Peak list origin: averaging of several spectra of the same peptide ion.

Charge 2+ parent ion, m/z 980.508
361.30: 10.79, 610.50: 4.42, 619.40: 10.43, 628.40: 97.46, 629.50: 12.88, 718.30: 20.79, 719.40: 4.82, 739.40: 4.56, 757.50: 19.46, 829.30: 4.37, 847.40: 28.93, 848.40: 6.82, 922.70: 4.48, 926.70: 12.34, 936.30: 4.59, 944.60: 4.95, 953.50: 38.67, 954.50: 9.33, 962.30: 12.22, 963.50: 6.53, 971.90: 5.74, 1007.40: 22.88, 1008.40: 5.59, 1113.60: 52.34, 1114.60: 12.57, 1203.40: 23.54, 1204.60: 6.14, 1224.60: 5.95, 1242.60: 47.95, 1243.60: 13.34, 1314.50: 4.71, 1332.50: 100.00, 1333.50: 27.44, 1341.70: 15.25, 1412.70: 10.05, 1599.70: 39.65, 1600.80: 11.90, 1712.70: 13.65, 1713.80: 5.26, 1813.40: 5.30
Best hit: AYELAAVEC(+57.02)PVEPGIITK
Confidence in the match: very strong, 99%
Mods: carbamidomethylation on C9; Elemental formula: C88H142N20O28S; Calculated mass: 1959.0023 Da; Bond coverage: 9 of 17; Source protein: Phosphatidylglycerol/phosphatidylinositol transfer protein (npc2, Q9C0X9); Protein positions: 121-138
Annotation: y3 at 361.30, y6-H2O at 610.50, b6 at 619.40, y6 at 628.40, y6 isotope at 629.50, b7 at 718.30, b7 isotope at 719.40, y7-H2O at 739.40, y7 at 757.50, b8-H2O at 829.30, b8 at 847.40, b8 isotope at 848.40, y9 at 953.50, y9 isotope at 954.50, b9 at 1007.40, b9 isotope at 1008.40, y10 at 1113.60, y10 isotope at 1114.60, b11 at 1203.40, b11 isotope at 1204.60, y11-H2O at 1224.60, y11 at 1242.60, y11 isotope at 1243.60, b12-H2O at 1314.50, b12 at 1332.50, b12 isotope at 1333.50, y12 at 1341.70, y13 at 1412.70, b15 at 1599.70, b15 isotope at 1600.80, b16 at 1712.70, b16 isotope at 1713.80

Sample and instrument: The specimen is from Schizosaccharomyces pombe. Fragmented using CID. Low-resolution MS/MS; allow 0.5 m/z on fragment masses.